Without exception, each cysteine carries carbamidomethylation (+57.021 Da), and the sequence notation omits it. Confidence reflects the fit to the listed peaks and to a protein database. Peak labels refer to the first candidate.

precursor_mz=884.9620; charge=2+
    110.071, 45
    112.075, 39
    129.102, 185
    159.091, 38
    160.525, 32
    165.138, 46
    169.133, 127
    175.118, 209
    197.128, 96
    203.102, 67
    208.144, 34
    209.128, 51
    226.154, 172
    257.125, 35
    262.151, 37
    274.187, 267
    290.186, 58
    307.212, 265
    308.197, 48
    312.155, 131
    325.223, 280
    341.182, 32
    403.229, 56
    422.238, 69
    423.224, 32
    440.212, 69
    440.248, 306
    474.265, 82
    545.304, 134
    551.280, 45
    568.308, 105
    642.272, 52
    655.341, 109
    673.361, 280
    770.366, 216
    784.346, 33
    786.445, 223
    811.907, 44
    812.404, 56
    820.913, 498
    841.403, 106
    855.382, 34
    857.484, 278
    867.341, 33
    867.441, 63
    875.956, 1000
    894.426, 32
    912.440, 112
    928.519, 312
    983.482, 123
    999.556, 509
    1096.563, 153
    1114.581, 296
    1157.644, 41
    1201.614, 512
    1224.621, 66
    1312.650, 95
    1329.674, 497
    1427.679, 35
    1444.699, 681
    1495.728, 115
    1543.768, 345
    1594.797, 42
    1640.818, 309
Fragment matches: 175.118 = y1; 274.187 = y2; 403.229 = y3; 474.265 = y4; 545.304 = y5; 673.361 = y6; 786.445 = y7; 857.484 = y8; 928.519 = y9; 999.556 = y10; 1114.581 = y11; 1201.614 = y12; 1329.674 = y13; 1444.699 = y14; 1543.768 = y15; 1640.818 = y16; 820.913 = y16 2+; 226.154 = b2; 325.223 = b3; 440.248 = b4; 568.308 = b5; 655.341 = b6; 770.366 = b7; 841.403 = b8; 912.440 = b9; 983.482 = b10; 1096.563 = b11; 1224.621 = b12; 1495.728 = b15; 1594.797 = b16; 1312.650 = y13-NH3; 1427.679 = y14-NH3; 811.907 = y16-H2O 2+; 812.404 = y16-NH3 2+; 208.144 = b2-H2O; 209.128 = b2-NH3; 307.212 = b3-H2O; 308.197 = b3-NH3; 422.238 = b4-H2O; 423.224 = b4-NH3; 551.280 = b5-NH3; 894.426 = b9-H2O; 875.956 = precursor-H2O 2+; 169.133 = internal PV-CO; 197.128 = internal PV; 312.155 = internal PVD; 440.212 = internal PVDQ; 642.272 = internal PVDQSD
Likeliest peptide: KPVDQSDAAAIQAAEVR
Estimated probability: 0.99
Cleavages seen: 16 of 16 | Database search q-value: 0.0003 | Measured neutral mass: 1767.909 Da

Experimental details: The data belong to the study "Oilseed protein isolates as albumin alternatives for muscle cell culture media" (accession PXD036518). Conditions of this sample: organism: Brassica napus; material: rapeseed protein isolate; extract: alkaline extraction, acid precipitation, soluble at pH 7.2, ultrafiltration 3 kDa. The digesting enzyme was trypsin. Instrument: Orbitrap Exploris 480; fragmentation: HCD.